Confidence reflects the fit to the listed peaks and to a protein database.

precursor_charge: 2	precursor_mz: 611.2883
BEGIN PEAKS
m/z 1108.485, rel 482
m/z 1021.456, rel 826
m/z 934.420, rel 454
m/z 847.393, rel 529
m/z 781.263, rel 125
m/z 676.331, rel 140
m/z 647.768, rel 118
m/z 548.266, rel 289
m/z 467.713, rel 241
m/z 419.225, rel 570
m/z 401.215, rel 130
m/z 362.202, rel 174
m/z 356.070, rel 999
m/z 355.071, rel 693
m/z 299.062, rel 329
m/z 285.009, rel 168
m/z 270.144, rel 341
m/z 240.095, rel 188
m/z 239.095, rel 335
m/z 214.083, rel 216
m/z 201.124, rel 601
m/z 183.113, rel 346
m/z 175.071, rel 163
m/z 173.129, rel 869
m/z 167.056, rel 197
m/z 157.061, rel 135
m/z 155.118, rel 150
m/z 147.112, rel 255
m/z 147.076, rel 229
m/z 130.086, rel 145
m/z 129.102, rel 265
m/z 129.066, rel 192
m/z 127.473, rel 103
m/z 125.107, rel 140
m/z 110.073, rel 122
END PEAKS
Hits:
* LSSSGNQEGSQK 99%
Modifications: none | Chemical formula: C47H80N16O22 | Calculated mass: 1220.5633 Da | Bond coverage: 9 of 11 | From protein: Filaggrin-2 (FLG2, Q5D862) | Observed mass: 1220.562 Da | Order taken from the database: G5-N6, S10-Q11
Annotation: y1 at 147.112, y3 at 362.202, y4 at 419.225, y5 at 548.266, y6 at 676.331, y8 at 847.393, y9 at 934.420, y9²⁺ at 467.713, y10 at 1021.456, y11 at 1108.485, b2 at 201.124, y1-H2O at 129.102, y1-NH3 at 130.086, y4-H2O at 401.215, b2-H2O at 183.113, b3-H2O at 270.144, a2 at 173.129, internal SS-CO at 147.076, internal SS-H2O at 157.061, internal SS at 175.071

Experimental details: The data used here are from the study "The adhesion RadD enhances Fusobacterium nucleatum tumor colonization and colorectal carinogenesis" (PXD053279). In terms of species, the sample is from Homo sapiens. Recorded for this sample: strain: HCT116 (prey membrane proteins); material: streptavidin pull-down eluate; genotype: radD deletion F. nucleatum bait; treatment: bait: biotinylated F. nucleatum membrane proteins. The protein sample was treated with trypsin for digestion. Mass spectrometer Q Exactive HF, fragmentation HCD.